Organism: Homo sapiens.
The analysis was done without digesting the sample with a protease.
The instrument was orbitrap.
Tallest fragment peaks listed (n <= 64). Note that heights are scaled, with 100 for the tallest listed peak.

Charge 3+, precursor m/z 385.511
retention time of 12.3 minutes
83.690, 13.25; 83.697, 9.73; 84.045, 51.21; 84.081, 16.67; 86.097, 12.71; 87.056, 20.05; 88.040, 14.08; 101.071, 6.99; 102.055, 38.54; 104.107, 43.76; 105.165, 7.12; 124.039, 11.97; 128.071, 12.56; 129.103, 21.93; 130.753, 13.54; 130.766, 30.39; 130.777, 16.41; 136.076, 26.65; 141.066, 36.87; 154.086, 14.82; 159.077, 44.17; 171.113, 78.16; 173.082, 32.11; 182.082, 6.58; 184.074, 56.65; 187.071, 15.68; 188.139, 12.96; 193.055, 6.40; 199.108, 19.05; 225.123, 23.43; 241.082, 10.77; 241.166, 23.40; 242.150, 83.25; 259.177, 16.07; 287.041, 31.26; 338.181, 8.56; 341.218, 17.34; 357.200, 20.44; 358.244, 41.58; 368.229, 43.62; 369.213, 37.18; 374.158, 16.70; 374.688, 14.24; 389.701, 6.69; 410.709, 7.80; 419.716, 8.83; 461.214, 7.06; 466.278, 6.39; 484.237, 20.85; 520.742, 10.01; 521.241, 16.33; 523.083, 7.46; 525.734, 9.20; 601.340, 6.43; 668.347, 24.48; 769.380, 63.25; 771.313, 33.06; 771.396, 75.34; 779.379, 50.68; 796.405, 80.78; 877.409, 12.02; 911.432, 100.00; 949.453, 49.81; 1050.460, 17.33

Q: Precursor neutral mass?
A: Neutral mass: 1153.511 Da; formula: (m/z − 1.00728) × 3.

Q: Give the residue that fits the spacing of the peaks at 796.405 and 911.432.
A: A gap of 115.027 fits aspartate (D), residue mass 115.027.

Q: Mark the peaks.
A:
ion	m/z
imm. E-18	84.045
a1	87.056
imm. D	88.040
imm. Q	101.071
imm. E	102.055
imm. Y	136.076
y1	182.082
y6-18^2	389.701
y8^2	520.742
y5	668.347
y6-17	779.379
y6	796.405
y7	911.432

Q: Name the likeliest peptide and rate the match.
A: NEDQSRRSY
Confidence: very strong, 99%
Alternatives: n/a

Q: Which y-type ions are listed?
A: y1, y5, y6, y7 and y8.

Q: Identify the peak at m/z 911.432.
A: For m/z 911.432, the assignment is y7: the last 7 residues (DQSRRSY), charge 1+.

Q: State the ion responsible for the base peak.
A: The m/z 911.432 peak is y7, meaning the last 7 residues (DQSRRSY), charge 1+.

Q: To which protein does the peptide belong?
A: Zinc finger protein 236 (ZNF236, Q9UL36), residues 959 to 967.